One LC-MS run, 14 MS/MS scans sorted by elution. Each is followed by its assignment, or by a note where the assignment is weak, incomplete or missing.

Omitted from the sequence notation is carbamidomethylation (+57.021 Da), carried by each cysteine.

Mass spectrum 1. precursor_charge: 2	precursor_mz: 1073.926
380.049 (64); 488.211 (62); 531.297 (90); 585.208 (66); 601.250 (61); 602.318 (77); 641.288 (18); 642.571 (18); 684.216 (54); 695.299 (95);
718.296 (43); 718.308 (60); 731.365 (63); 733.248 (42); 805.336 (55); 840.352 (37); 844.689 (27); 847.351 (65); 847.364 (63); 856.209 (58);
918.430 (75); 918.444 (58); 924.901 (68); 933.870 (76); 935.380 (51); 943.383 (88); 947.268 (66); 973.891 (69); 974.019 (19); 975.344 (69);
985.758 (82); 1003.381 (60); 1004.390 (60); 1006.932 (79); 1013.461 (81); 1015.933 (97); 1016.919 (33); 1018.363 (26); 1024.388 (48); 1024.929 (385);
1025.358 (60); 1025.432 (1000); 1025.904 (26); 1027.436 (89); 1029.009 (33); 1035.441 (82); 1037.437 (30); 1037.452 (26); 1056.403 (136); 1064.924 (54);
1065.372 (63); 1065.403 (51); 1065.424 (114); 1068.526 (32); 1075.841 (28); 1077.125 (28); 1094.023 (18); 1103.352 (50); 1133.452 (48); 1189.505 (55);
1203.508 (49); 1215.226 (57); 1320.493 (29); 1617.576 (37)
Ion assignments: 488.211: b4, 531.297: y7, 602.318: y8, 718.296: b6, 731.365: y9, 847.351: b7, 1003.381: b9-H3PO4, 1004.390: b9-H3PO4 isotope, 1024.929: parent-H3PO4^2+, 1064.924: parent-H2O^2+, 1065.403: parent-NH3^2+, 1065.424: parent-H2O^2+ isotope
Top hit: SDREETESS(ph)EGEEAAAGGGAK
How sure: low
Other contenders: SDREETES(ph)SEGEEAAAGGGAK (very low)
The doubt is over which residue is modified.
From protein: Ceramide synthase 2 (CERS2, Q96G23)

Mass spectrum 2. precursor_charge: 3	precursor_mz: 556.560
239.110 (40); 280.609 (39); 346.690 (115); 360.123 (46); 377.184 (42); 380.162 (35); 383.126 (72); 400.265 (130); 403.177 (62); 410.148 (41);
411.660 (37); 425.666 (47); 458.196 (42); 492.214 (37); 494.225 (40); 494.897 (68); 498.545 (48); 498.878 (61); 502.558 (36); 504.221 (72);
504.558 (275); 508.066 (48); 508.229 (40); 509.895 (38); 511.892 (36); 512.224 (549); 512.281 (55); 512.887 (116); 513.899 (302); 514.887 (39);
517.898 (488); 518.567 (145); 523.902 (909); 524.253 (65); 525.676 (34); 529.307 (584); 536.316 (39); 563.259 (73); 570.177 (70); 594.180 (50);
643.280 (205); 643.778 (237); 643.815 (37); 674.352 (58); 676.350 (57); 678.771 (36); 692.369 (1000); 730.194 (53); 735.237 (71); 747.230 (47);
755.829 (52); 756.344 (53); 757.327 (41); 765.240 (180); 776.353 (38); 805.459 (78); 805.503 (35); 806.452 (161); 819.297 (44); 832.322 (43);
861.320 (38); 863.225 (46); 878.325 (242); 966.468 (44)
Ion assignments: 346.690: y5^2+, 383.126: b3, 400.265: y3, 512.281: y4-NH3, 523.902: parent-H3PO4^3+, 529.307: y4, 563.259: y8^2+, 594.180: internal-CCCI, 643.280: y9^2+, 643.778: y9^2+ isotope, 674.352: y5-H2O, 692.369: y5, 765.240: b6-H3PO4, 805.459: y6, 863.225: b6, 878.325: b7-H3PO4
Top hit: S(ph)SKCCCIYEKPR
How sure: low
Other contenders: SS(ph)KCCCIYEKPR (low)
The doubt is over which residue is modified.
From protein: E3 ubiquitin-protein ligase PPP1R11 (PPP1R11, O60927)

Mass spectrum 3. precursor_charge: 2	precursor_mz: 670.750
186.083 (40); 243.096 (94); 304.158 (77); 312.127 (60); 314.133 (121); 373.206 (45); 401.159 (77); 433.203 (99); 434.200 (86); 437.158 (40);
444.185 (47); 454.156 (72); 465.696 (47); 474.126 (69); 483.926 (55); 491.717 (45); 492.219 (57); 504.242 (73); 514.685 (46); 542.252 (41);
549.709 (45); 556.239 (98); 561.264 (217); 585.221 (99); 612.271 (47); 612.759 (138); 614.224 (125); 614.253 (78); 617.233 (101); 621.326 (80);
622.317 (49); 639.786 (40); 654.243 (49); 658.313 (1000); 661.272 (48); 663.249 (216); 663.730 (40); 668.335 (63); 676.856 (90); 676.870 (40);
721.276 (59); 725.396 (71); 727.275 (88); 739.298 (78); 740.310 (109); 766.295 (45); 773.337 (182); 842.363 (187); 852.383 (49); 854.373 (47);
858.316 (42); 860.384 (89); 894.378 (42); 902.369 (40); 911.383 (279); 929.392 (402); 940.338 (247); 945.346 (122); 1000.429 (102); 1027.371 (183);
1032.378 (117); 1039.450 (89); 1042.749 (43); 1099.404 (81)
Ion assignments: 243.096: b2, 304.158: y2, 314.133: b3, 433.203: y3, 504.242: y4, 549.709: y10^2+, 561.264: y5, 585.221: b6-H3PO4, 614.224: y11^2+, 658.313: y6, 739.298: b8-H3PO4, 773.337: y7, 842.363: y8-H3PO4, 929.392: y9-H3PO4, 940.338: y8, 1000.429: y10-H3PO4, 1027.371: y9
Top hit: (ac)-AEASS(ph)DPGAEER
How sure: high
Other contenders: n/a
Elemental formula: C49H78N15O27P
Backbone bonds with an ion: 10 of 11
From protein: Lymphocyte-specific protein 1 (LSP1, P33241)
Order taken from the database: E11-R12

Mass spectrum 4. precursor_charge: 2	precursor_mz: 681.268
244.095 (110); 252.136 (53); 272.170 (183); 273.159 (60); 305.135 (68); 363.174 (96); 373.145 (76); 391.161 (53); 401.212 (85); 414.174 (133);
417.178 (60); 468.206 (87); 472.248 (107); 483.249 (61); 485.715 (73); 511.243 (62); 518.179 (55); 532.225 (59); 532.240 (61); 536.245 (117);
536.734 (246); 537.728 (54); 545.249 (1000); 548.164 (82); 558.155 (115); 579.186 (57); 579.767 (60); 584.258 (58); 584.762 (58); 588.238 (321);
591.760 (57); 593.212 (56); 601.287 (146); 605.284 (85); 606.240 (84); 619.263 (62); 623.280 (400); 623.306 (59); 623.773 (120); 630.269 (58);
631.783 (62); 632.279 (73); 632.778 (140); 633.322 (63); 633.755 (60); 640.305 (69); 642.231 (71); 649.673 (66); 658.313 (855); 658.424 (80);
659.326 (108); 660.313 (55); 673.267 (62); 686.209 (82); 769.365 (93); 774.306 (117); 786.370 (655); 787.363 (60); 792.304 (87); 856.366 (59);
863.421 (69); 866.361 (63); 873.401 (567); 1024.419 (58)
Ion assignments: 272.170: y2, 391.161: b4-H3PO4, 401.212: y3, 472.248: y4, 545.249: y10-H3PO4^2+, 558.155: b5-H2O, 584.258: y5-NH3, 601.287: y5, 632.279: parent-H3PO4^2+, 640.305: y6-H2O, 658.313: y6, 686.209: b6-H2O, 786.370: y7, 792.304: b8-H3PO4, 873.401: y8
Top hit: SSS(ph)FSQGEAEPR
How sure: low
Other contenders: SS(ph)SFSQGEAEPR (very low); S(ph)SSFSQGEAEPR (very low)
The doubt is over which residue is modified.
From protein: Striated muscle preferentially expressed protein kinase (SPEG, Q15772)

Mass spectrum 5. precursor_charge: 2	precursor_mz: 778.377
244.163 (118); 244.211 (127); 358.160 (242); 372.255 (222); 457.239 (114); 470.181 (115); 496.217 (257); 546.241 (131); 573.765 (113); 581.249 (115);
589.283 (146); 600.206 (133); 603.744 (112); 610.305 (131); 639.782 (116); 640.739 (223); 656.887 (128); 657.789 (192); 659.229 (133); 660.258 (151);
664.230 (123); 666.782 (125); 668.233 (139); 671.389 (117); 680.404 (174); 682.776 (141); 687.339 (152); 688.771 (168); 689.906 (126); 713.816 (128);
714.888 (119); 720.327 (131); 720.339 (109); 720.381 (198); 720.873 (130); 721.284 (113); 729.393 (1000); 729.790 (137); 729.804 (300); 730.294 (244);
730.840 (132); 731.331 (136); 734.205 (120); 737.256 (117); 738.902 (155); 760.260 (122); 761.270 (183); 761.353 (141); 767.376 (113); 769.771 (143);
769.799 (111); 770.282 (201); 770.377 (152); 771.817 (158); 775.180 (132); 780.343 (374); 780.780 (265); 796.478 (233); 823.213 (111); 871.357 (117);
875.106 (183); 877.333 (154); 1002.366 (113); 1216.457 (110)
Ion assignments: 244.163: y2, 372.255: y3, 496.217: b4, 657.789: y11^2+, 729.393: parent-H3PO4^2+, 760.260: b6, 796.478: y7
Top hit: IKSS(ph)PS(ph)PEVVKPK
How sure: low
Other contenders: IKS(ph)S(ph)PSPEVVKPK (very low); IKS(ph)SPS(ph)PEVVKPK (very low)
The doubt is over which residue is modified.
From protein: Probable JmjC domain-containing histone demethylation protein 2C (JMJD1C, Q15652)

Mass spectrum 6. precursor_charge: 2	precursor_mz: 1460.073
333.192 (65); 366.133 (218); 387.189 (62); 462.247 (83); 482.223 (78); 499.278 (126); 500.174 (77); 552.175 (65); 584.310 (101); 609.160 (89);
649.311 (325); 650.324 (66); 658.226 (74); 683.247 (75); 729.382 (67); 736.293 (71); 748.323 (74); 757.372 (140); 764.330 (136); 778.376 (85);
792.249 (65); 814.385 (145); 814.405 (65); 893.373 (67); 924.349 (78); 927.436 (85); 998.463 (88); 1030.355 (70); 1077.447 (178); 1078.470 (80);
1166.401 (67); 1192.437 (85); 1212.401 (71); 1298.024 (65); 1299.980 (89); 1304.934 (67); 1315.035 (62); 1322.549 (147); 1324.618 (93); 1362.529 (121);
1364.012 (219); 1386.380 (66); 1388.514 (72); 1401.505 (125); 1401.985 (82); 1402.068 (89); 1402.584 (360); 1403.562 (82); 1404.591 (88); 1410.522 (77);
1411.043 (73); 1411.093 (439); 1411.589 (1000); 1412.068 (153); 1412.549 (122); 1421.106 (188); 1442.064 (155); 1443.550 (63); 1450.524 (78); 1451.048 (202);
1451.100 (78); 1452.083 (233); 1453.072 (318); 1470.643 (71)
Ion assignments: 333.192: y3, 499.278: b4, 649.311: y6, 757.372: b6, 764.330: y7, 814.385: b7, 893.373: y8, 1077.447: y10, 1192.437: b11-H2O, 1322.549: y13, 1364.012: b26-H2O^2+, 1411.093: parent-H3PO4^2+, 1411.589: parent-H3PO4^2+ isotope, 1450.524: b13-H2O, 1451.048: parent-H2O^2+
Top hit: EKLQEEGGGS(ph)DEEETGSPSEDGMQSAR
How sure: fairly high
Other contenders: n/a
Elemental formula: C110H176N33O56PS
Backbone bonds with an ion: 9 of 26
From protein: Periodic tryptophan protein 1 homolog (PWP1, Q13610)
Order taken from the database: E1-Q4, G8-E14, T15-S17, P18-S19, G22-Q24, S25-R27

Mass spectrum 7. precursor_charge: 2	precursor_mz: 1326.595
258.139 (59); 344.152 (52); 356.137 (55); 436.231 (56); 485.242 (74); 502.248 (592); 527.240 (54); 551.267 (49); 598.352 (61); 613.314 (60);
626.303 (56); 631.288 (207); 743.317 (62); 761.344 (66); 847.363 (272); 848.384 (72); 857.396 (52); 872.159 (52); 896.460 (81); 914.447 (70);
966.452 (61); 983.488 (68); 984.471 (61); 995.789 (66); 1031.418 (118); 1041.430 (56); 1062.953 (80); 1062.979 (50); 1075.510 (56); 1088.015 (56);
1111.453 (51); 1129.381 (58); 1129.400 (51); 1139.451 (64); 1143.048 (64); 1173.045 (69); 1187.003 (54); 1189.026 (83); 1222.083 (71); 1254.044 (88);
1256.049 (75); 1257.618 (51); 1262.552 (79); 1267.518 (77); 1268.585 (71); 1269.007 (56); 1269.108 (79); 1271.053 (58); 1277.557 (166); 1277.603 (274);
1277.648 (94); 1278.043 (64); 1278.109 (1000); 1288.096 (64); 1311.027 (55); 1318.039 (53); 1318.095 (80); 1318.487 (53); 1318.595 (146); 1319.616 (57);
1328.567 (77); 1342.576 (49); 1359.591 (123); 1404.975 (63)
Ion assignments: 502.248: y4, 631.288: y5, 743.317: y6-NH3, 847.363: y7, 966.452: b9-NH3, 983.488: b9, 1031.418: y9-H3PO4, 1075.510: b20-H3PO4^2+, 1129.400: y9, 1189.026: b21^2+, 1277.603: parent-H3PO4^2+, 1318.095: parent-NH3^2+, 1318.595: parent-NH3^2+ isotope, 1359.591: y12-H3PO4
Top hit: IPATEQTNQVIEKAS(ph)DSEEPEEK
How sure: fairly high
Other contenders: n/a
Elemental formula: C107H175N28O48P
Backbone bonds with an ion: 6 of 22
From protein: Endoplasmic reticulum junction formation protein lunapark (LNPK, Q9C0E8)
Order taken from the database: I1-Q9, V10-A14, S15-D16, S17-E18, P20-E21, E22-K23

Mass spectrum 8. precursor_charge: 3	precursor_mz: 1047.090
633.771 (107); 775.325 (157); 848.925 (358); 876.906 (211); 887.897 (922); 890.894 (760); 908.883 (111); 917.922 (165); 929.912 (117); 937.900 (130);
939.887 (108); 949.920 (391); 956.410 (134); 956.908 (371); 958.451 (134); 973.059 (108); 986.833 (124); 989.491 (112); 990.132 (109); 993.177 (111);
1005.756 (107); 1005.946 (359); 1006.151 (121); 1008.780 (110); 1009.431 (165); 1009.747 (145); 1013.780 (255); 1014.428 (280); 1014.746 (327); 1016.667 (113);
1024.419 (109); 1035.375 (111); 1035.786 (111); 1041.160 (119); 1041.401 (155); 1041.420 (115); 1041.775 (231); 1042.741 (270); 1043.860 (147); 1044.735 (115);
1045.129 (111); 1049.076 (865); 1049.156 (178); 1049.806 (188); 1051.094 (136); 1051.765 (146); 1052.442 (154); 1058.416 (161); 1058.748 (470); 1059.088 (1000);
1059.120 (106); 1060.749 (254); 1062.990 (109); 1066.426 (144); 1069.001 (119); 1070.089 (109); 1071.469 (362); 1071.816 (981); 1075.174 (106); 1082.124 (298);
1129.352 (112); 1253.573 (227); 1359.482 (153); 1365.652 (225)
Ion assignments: 890.894: y15^2+, 956.410: y16^2+, 1005.946: y17^2+, 1014.428: parent-H3PO4^3+, 1041.420: parent-NH3^3+, 1129.352: b10, 1359.482: b12
Top hit: NTSS(ph)DNSDVEVMPAQS(ph)PREDEESSIQK
How sure: very low
Other contenders: NTS(ph)SDNSDVEVMPAQS(ph)PREDEESSIQK (very low); NTSSDNS(ph)DVEVMPAQS(ph)PREDEESSIQK (very low); NTSS(ph)DNSDVEVMPAQSPREDEES(ph)SIQK (very low)
The doubt is over which residue is modified.

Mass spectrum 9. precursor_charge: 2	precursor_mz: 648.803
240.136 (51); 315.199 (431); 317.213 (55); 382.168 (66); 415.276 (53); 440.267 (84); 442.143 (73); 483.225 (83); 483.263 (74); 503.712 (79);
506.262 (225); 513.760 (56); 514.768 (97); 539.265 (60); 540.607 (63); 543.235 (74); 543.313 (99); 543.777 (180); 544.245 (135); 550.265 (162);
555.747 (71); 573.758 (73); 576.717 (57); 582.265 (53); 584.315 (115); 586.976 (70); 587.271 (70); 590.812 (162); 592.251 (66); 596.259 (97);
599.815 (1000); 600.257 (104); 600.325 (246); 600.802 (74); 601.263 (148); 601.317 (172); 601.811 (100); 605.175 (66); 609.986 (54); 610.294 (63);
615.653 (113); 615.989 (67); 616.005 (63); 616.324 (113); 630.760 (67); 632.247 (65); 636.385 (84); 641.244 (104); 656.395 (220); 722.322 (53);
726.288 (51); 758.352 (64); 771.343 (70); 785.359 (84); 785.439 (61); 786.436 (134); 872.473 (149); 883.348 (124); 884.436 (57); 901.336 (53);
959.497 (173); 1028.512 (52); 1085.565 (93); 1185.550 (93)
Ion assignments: 240.136: b3-H3PO4, 315.199: y3, 514.768: y10-H3PO4^2+, 543.235: b6-H3PO4, 543.313: y5, 599.815: parent-H3PO4^2+, 656.395: y6, 785.359: b8-H3PO4, 785.439: y7, 872.473: y8, 883.348: b8, 884.436: b9-H3PO4, 959.497: y9, 1028.512: y10-H3PO4, 1085.565: y11-H3PO4
Top hit: LGS(ph)SSEIEVPAK
How sure: fairly high
Other contenders: n/a
Elemental formula: C52H90N13O23P
Backbone bonds with an ion: 7 of 11
From protein: MICOS complex subunit MIC27 (APOOL, Q6UXV4)
Order taken from the database: L1-S3, P10-K12

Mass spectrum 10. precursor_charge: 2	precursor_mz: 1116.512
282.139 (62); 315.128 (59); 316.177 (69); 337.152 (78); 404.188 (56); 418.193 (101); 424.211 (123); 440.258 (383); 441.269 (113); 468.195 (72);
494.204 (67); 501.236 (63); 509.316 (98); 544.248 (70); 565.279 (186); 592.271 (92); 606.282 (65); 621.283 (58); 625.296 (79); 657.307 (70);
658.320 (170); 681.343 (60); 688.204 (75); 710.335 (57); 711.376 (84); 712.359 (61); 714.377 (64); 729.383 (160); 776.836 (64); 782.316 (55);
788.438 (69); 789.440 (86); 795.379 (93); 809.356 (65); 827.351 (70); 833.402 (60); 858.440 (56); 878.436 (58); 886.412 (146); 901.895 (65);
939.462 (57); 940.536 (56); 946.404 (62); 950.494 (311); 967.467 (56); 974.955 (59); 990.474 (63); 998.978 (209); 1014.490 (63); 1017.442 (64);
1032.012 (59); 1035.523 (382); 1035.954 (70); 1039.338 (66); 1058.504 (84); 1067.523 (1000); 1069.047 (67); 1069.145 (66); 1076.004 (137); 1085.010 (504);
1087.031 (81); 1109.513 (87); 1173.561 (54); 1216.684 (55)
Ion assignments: 509.316: b5-H2O, 565.279: y5, 711.376: b7-H2O, 712.359: b7-NH3, 729.383: b7, 1067.523: parent-H3PO4^2+
Top hit: VRASLSDLSS(ph)LDDVEGM(ox)SVR
How sure: very low
Other contenders: VRASLSDLS(ph)SLDDVEGM(ox)SVR (very low); VRAS(ph)LSDLSSLDDVEGM(ox)SVR (very low); VRASLS(ph)DLSSLDDVEGM(ox)SVR (very low)
The doubt is over which residue is modified.

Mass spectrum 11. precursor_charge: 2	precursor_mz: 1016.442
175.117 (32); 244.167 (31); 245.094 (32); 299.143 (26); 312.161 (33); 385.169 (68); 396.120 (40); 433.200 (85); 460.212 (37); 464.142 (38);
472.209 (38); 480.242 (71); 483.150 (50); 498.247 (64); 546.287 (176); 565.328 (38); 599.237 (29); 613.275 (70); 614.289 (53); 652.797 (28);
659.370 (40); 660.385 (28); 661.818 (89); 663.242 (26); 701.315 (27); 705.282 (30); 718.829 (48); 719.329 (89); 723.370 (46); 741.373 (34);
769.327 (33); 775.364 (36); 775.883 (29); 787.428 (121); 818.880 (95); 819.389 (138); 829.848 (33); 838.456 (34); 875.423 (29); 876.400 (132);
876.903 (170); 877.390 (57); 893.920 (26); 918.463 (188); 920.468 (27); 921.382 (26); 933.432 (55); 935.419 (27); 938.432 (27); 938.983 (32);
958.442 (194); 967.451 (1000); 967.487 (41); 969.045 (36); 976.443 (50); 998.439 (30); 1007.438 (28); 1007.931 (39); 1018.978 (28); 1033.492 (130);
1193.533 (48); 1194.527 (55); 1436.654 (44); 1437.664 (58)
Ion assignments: 175.117: y1, 385.169: b4-H3PO4, 396.120: b3, 433.200: y3, 483.150: b4, 498.247: b5-H3PO4, 546.287: y4, 613.275: b6-H3PO4, 652.797: y10-NH3^2+, 659.370: y5, 718.829: y11^2+, 741.373: b7-H3PO4, 775.364: y12^2+, 787.428: y6, 818.880: y13^2+, 819.389: y13^2+ isotope, 876.400: y14^2+, 876.903: y14^2+ isotope, 918.463: y7, 967.451: parent-H3PO4^2+, 1007.438: parent-H2O^2+, 1007.931: parent-NH3^2+, 1033.492: y8, 1193.533: y9, 1194.527: y9 isotope, 1436.654: y11, 1437.664: y11 isotope
Top hit: S(ph)LDSLDKCDMQILEER
How sure: high
Other contenders: n/a
Elemental formula: C79H135N22O34PS2
Backbone bonds with an ion: 12 of 15
From protein: Protein furry homolog (FRY, Q5TBA9)
Order taken from the database: S1-L2, D6-K7

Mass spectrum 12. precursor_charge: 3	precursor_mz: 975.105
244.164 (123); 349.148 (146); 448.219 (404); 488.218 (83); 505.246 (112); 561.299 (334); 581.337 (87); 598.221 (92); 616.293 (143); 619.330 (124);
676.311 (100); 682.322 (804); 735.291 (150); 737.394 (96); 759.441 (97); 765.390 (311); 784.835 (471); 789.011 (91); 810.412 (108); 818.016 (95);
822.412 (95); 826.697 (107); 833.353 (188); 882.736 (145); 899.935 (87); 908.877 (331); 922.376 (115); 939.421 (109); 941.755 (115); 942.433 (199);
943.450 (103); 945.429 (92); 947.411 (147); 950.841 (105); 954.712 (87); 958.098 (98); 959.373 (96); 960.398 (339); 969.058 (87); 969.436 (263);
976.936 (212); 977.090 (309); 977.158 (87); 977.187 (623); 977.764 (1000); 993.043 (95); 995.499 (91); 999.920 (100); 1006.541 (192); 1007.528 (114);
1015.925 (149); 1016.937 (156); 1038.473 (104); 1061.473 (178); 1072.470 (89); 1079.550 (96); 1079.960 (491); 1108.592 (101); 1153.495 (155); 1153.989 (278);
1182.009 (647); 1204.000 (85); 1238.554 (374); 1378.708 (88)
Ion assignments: 349.148: b3, 448.219: b4, 561.299: b5, 616.293: y5, 737.394: a7, 765.390: b7, 822.412: b8, 882.736: y25^3+, 908.877: y16^2+, 942.433: parent-H3PO4^3+, 969.436: parent-NH3^3+, 1006.541: b10, 1015.925: y18^2+, 1079.960: y20^2+, 1153.495: y21^2+, 1153.989: y21^2+ isotope, 1182.009: y22^2+, 1238.554: y23^2+
Top hit: YNAVLGFGALTPTSPQSSHPDS(ph)PENEK
How sure: low
Other contenders: YNAVLGFGALTPTSPQSS(ph)HPDSPENEK (very low); YNAVLGFGALTPTSPQS(ph)SHPDSPENEK (very low); YNAVLGFGALTPTS(ph)PQSSHPDSPENEK (very low)
The doubt is over which residue is modified.
From protein: PHD finger protein 21A (PHF21A, Q96BD5)

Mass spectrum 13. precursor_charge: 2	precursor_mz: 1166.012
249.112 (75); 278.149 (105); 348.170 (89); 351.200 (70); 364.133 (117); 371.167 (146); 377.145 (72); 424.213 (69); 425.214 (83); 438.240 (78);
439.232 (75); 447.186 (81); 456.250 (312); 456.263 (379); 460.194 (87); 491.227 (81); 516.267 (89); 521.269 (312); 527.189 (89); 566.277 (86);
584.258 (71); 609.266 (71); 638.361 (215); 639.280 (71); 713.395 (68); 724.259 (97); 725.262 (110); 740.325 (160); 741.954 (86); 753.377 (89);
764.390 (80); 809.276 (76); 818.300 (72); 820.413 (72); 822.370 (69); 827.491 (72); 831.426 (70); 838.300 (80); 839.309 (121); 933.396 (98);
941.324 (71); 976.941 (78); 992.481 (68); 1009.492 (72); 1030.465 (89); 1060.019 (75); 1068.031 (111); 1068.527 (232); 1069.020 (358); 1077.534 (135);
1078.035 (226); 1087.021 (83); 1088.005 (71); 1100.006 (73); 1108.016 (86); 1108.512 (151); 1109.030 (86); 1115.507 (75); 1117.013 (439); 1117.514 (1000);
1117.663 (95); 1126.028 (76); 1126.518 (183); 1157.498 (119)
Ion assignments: 438.240: y4-H2O, 439.232: y4-NH3, 456.263: y4, 638.361: y6-H3PO4, 724.259: b6, 740.325: b7-H3PO4, 753.377: y7-H3PO4, 838.300: b7, 1117.013: parent-H3PO4^2+, 1117.514: parent-H3PO4^2+ isotope, 1157.498: parent-NH3^2+
Top hit: RGS(ph)DIDNPTLTVMDIS(ph)PPSR
How sure: fairly high
Other contenders: n/a
Elemental formula: C90H153N27O39P2S
Backbone bonds with an ion: 3 of 19
From protein: Mitogen-activated protein kinase kinase kinase 2 (MAP3K2, Q9Y2U5)
Order taken from the database: R1-D6, P8-S16, P17-R20

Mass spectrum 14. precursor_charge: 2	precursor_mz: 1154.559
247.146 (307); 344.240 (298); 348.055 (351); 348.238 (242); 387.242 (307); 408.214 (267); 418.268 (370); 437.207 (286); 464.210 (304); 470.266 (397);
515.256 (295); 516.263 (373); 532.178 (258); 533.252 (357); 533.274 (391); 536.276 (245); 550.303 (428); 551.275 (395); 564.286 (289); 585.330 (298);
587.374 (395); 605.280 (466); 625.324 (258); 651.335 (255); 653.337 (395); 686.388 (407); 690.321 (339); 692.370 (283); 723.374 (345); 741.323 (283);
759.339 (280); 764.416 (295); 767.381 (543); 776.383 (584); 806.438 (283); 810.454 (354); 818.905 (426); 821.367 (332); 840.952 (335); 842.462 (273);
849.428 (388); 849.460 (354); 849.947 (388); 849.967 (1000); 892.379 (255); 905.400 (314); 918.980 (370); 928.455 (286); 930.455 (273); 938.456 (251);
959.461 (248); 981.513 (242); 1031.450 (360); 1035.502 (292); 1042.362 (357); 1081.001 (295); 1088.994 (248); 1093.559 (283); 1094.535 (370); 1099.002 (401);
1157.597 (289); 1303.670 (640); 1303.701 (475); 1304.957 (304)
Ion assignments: 418.268: y4, 516.263: y5-NH3, 776.383: y8, 840.952: y17-NH3^2+, 849.460: y17^2+, 1093.559: y11, 1303.701: y13
Top hit: DLQS(ph)SPPSLPLGFLGEGDAVTK
How sure: very low
Other contenders: DLQSS(ph)PPSLPLGFLGEGDAVTK (very low)
The doubt is over which residue is modified.

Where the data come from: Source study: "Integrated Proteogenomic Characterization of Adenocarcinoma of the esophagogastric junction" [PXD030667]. Sample origin: Homo sapiens. Protease used: trypsin. MS instrument: autoflex.